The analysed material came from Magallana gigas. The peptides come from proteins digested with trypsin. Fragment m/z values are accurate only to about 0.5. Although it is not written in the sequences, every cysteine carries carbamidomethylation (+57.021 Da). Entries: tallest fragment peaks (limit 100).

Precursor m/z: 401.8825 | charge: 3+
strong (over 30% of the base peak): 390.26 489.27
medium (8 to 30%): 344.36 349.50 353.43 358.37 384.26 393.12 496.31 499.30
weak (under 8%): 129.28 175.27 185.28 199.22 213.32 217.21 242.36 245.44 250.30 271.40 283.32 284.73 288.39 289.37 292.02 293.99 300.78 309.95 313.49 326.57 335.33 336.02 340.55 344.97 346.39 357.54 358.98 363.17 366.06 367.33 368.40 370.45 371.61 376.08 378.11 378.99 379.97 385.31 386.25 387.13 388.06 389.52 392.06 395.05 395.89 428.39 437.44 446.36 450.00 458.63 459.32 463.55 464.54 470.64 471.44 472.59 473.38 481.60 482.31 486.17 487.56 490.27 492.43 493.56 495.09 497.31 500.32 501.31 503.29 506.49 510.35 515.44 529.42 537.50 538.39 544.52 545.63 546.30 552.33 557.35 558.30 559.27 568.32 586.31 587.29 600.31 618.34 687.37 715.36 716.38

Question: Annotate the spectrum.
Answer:
ion	m/z
y_3	390.26
y_4	489.27
y_5	618.34
y_6(2+)	353.43
b_4	499.30
b_5	586.31
b_6	715.36
b_6(2+)	358.37
y_6-18(2+)	344.36
y_4+i	490.27
b_4+i	500.32
b_5+i	587.29
b_6+i	716.38

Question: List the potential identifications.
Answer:
  RQLTSEVENK, probability 0.99

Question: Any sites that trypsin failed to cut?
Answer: The sequence shows 1: after R1.

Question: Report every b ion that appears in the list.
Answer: b4, b5 and b6.

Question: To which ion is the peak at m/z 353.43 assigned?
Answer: You are looking at y_6(2+) at m/z 353.43, which corresponds to the last 6 residues (SEVENK), charge 2+.